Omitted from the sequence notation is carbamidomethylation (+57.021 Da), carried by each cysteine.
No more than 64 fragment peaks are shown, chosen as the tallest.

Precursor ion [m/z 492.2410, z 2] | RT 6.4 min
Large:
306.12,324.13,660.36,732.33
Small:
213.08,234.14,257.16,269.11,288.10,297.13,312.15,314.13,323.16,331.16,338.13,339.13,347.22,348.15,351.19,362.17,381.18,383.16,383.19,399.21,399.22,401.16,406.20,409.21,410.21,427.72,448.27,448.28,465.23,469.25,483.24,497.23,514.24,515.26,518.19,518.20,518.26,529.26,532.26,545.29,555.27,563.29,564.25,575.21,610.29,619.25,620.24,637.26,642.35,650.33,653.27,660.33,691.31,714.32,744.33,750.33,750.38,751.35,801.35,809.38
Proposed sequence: EGHPDTLSK
Posterior probability: 0.99
Modifications: none | Elemental formula: C41H66N12O16 | Mass error: -4.6 ppm | Intensity explained: 60% | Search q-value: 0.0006 | Source protein: Protein S100-A9 (S100a9, P31725) | Measured neutral mass: 982.467 Da
Peaks accounted for: 660.36: y6+; 324.13: b3+; 306.12: b3-H2O+; 732.33: b7-H2O+; 314.13: internal PDT; 234.14: y2+; 637.26: b6+; 483.24: prec-H2O++; 213.08: internal PD; 619.25: b6-H2O+; 399.21: y7++; 448.27: y4+; 518.20: b5-H2O+; 347.22: y3+; 545.29: y5-H2O+; 427.72: y8++; 514.24: internal PDTLS; 750.33: b7+; 642.35: y6-H2O+; 563.29: y5+

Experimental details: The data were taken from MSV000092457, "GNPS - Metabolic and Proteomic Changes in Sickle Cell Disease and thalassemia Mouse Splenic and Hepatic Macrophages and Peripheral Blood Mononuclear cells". In terms of species, the sample is from Mus musculus. Proteolytic enzyme: trypsin. Spectrometer: timsTOF Pro 2.